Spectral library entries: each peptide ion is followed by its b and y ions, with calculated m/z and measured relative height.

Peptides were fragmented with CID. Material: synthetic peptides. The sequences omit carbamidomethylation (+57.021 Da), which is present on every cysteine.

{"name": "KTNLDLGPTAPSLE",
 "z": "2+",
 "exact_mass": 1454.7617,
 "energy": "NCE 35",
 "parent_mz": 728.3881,
 "peakList": [[261.145, 6, "y2"], [348.177, 2, "y3"], [445.229, 84, "y4"], [457.277, 5, "b4"], [516.266, 14, "y5"], [554.803, 2, "b11(2+)"], [572.304, 9, "b5"], [598.320, 3, "b12(2+)"], [654.862, 19, "b13(2+)"], [685.388, 32, "b6"], [714.367, 11, "y7"], [742.409, 13, "b7"], [771.388, 34, "y8"], [884.472, 9, "y9"], [940.510, 17, "b9"], [999.499, 7, "y10"], [1011.547, 100, "b10"], [1195.632, 7, "b12"], [1308.716, 2, "b13"]]}

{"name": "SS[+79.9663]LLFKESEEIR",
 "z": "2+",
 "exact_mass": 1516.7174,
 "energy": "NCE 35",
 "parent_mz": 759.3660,
 "peakList": [[255.038, 2, "b2"], [288.203, 89, "y2"], [368.122, 41, "b3"], [378.688, 4, "b6(2+)"], [381.685, 7, "y6(2+)"], [417.246, 69, "y3"], [443.210, 10, "b7(2+)"], [445.733, 13, "y7(2+)"], [481.206, 20, "b4"], [486.726, 26, "b8(2+)"], [519.267, 31, "y8(2+)"], [546.288, 30, "y4"], [551.247, 10, "b9(2+)"], [575.809, 93, "y9(2+)"], [615.768, 13, "b10(2+)"], [628.274, 43, "b5"], [632.351, 100, "y10(2+)"], [633.320, 89, "y5"], [672.310, 27, "b11(2+)"], [715.850, 46, "y11(2+)"], [762.363, 40, "y6"], [885.412, 8, "b7"], [890.458, 96, "y7"], [972.444, 2, "b8"], [1037.526, 96, "y8"], [1101.486, 13, "b9"], [1150.610, 58, "y9"], [1230.529, 21, "b10"], [1343.613, 6, "b11"], [1430.693, 2, "y11"]]}

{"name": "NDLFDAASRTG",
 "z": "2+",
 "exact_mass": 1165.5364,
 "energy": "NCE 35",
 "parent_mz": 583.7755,
 "peakList": [[177.087, 9, "y2"], [230.077, 16, "b2"], [333.188, 16, "y3"], [343.161, 73, "b3"], [420.220, 49, "y4"], [469.241, 7, "y9(2+)"], [490.230, 33, "b4"], [491.257, 44, "y5"], [495.736, 62, "b9(2+)"], [526.754, 5, "y10(2+)"], [546.259, 89, "b10(2+)"], [562.294, 38, "y6"], [605.257, 9, "b5"], [676.294, 16, "b6"], [677.321, 76, "y7"], [747.331, 24, "b7"], [824.390, 100, "y8"], [834.363, 13, "b8"], [937.474, 22, "y9"], [990.464, 65, "b9"]]}

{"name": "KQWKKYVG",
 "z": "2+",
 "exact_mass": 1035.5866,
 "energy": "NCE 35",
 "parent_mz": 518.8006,
 "peakList": [[175.108, 3, "y2"], [257.161, 6, "b2"], [297.684, 1, "y5(2+)"], [338.171, 3, "y3"], [390.724, 3, "y6(2+)"], [431.750, 14, "b6(2+)"], [443.240, 5, "b3"], [454.753, 15, "y7(2+)"], [466.266, 8, "y4"], [481.285, 100, "b7(2+)"], [571.335, 8, "b4"], [594.361, 6, "y5"], [699.430, 10, "b5"], [780.440, 20, "y6"], [862.493, 4, "b6"], [908.499, 29, "y7"]]}

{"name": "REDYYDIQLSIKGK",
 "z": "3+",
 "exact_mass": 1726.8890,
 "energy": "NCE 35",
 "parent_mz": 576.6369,
 "peakList": [[201.093, 4, "b3(2+)"], [286.151, 1, "b2"], [323.218, 4, "y6(2+)"], [332.229, 10, "y3"], [364.156, 2, "b5(2+)"], [387.248, 5, "y7(2+)"], [401.178, 10, "b3"], [421.669, 6, "b6(2+)"], [443.790, 49, "y8(2+)"], [445.313, 13, "y4"], [478.211, 12, "b7(2+)"], [501.303, 7, "y9(2+)"], [532.345, 57, "y5"], [542.241, 8, "b8(2+)"], [564.241, 35, "b4"], [598.783, 5, "b9(2+)"], [642.299, 5, "b10(2+)"], [645.429, 71, "y6"], [664.366, 11, "y11(2+)"], [698.841, 2, "b11(2+)"], [721.880, 2, "y12(2+)"], [727.305, 21, "b5"], [773.488, 41, "y7"], [786.401, 3, "y13(2+)"], [791.399, 4, "b13(2+)"], [842.332, 100, "b6"], [886.572, 5, "y8"], [955.416, 21, "b7"], [1001.599, 4, "y9"], [1083.474, 12, "b8"], [1196.558, 1, "b9"], [1396.674, 1, "b11"]]}

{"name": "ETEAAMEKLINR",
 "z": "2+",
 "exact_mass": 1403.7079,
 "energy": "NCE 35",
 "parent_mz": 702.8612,
 "peakList": [[231.098, 3, "b2"], [289.162, 18, "y2"], [360.140, 5, "b3"], [402.246, 38, "y3"], [431.177, 5, "b4"], [452.258, 9, "y7(2+)"], [487.776, 13, "y8(2+)"], [502.214, 9, "b5"], [515.330, 70, "y4"], [523.295, 66, "y9(2+)"], [587.816, 49, "y10(2+)"], [615.805, 17, "b11(2+)"], [633.255, 8, "b6"], [638.340, 51, "y11(2+)"], [643.425, 72, "y5"], [762.297, 8, "b7"], [772.468, 77, "y6"], [890.392, 4, "b8"], [903.508, 100, "y7"], [974.545, 68, "y8"], [1003.477, 18, "b9"], [1045.582, 31, "y9"], [1116.561, 11, "b10"], [1174.625, 11, "y10"], [1230.604, 6, "b11"]]}

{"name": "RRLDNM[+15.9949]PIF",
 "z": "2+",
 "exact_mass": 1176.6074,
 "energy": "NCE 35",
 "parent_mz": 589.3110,
 "peakList": [[376.223, 44, "y3"], [401.703, 11, "b6(2+)"], [506.771, 44, "b8(2+)"], [541.320, 100, "b4"], [637.301, 22, "y5"]]}

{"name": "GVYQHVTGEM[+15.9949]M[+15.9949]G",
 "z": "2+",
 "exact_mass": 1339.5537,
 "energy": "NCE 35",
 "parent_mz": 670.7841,
 "peakList": [[223.075, 8, "y2"], [320.160, 2, "b3"], [342.677, 3, "b6(2+)"], [370.110, 44, "y3"], [393.201, 2, "b7(2+)"], [421.711, 4, "b8(2+)"], [447.178, 1, "y8(2+)"], [448.219, 2, "b4"], [486.233, 2, "b9(2+)"], [499.153, 12, "y4"], [511.208, 16, "y9(2+)"], [556.174, 79, "y5"], [559.750, 9, "b10(2+)"], [585.278, 15, "b5"], [592.739, 69, "y10(2+)"], [633.268, 65, "b11(2+)"], [642.273, 14, "y11(2+)"], [657.222, 30, "y6"], [684.346, 43, "b6"], [756.290, 11, "y7"], [785.394, 100, "b7"], [842.416, 16, "b8"], [893.349, 16, "y8"], [971.458, 66, "b9"], [1021.408, 8, "y9"], [1118.494, 38, "b10"], [1184.471, 5, "y10"]]}

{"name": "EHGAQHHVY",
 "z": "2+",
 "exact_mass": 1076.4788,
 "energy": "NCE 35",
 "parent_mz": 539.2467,
 "peakList": [[267.109, 33, "b2"], [278.137, 2, "y4(2+)"], [281.150, 15, "y2"], [324.130, 7, "b3"], [395.167, 2, "b4"], [399.176, 8, "b7(2+)"], [418.208, 8, "y3"], [448.710, 100, "b8(2+)"], [474.725, 28, "y8(2+)"], [660.285, 3, "b6"], [754.363, 5, "y6"], [797.344, 14, "b7"], [811.385, 43, "y7"], [896.412, 4, "b8"]]}

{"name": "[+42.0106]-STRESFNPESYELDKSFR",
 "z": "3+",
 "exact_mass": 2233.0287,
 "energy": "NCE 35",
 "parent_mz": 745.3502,
 "peakList": [[269.161, 6, "y4(2+)"], [322.187, 3, "y2"], [326.674, 1, "y5(2+)"], [375.674, 2, "b6(2+)"], [383.216, 5, "y6(2+)"], [387.199, 3, "b3"], [409.219, 15, "y3"], [447.738, 3, "y7(2+)"], [481.222, 3, "b8(2+)"], [516.241, 4, "b4"], [529.269, 8, "y8(2+)"], [537.314, 36, "y4"], [545.744, 2, "b9(2+)"], [572.785, 22, "y9(2+)"], [589.260, 3, "b10(2+)"], [603.273, 9, "b5"], [637.307, 2, "y10(2+)"], [652.341, 27, "y5"], [685.833, 43, "y11(2+)"], [735.313, 2, "b12(2+)"], [750.342, 10, "b6"], [765.425, 29, "y6"], [816.389, 3, "y13(2+)"], [849.368, 1, "b14(2+)"], [859.905, 2, "y14(2+)"], [864.385, 100, "b7"], [894.468, 26, "y7"], [924.426, 4, "y15(2+)"], [956.932, 1, "b16(2+)"], [961.437, 1, "b8"], [1030.466, 2, "b17(2+)"], [1053.000, 1, "y17(2+)"], [1057.531, 19, "y8"], [1090.480, 15, "b9"], [1144.563, 32, "y9"], [1177.512, 8, "b10"], [1273.606, 3, "y10"], [1340.575, 3, "b11"], [1370.659, 3, "y11"], [1469.618, 5, "b12"], [1697.729, 5, "b14"]]}

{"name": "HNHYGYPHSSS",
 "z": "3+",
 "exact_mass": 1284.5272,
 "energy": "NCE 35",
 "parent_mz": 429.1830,
 "peakList": [[193.082, 4, "y2"], [195.088, 3, "b3(2+)"], [252.109, 4, "b2"], [276.619, 10, "b4(2+)"], [280.114, 2, "y3"], [305.130, 12, "b5(2+)"], [339.148, 1, "y6(2+)"], [386.662, 16, "b6(2+)"], [389.168, 20, "b3"], [417.173, 100, "y4"], [435.188, 2, "b7(2+)"], [449.190, 10, "y8(2+)"], [503.718, 17, "b8(2+)"], [514.226, 16, "y5"], [547.234, 10, "b9(2+)"], [574.741, 4, "y10(2+)"], [590.750, 2, "b10(2+)"], [609.253, 3, "b5"], [677.289, 4, "y6"], [734.310, 10, "y7"], [772.316, 3, "b6"]]}

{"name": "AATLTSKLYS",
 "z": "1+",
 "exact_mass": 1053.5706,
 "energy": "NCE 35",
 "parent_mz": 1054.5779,
 "peakList": [[458.261, 3, "b5"], [510.292, 5, "y4"], [545.293, 4, "b6"], [597.324, 4, "y5"], [673.388, 13, "b7"], [698.372, 5, "y6"], [786.472, 78, "b8"], [811.456, 2, "y7"], [912.504, 2, "y8"], [949.535, 100, "b9"]]}

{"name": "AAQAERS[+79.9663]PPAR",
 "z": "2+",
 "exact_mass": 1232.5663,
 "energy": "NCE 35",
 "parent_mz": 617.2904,
 "peakList": [[271.140, 2, "b3"], [342.177, 1, "b4"], [343.209, 2, "y3"], [382.184, 2, "y6(2+)"], [440.262, 100, "y4"], [471.220, 2, "b5"], [482.224, 2, "y8(2+)"], [546.253, 7, "y9(2+)"], [581.772, 2, "y10(2+)"], [607.260, 3, "y5"], [627.321, 2, "b6"], [763.361, 4, "y6"], [794.319, 21, "b7"], [1059.462, 2, "b10"]]}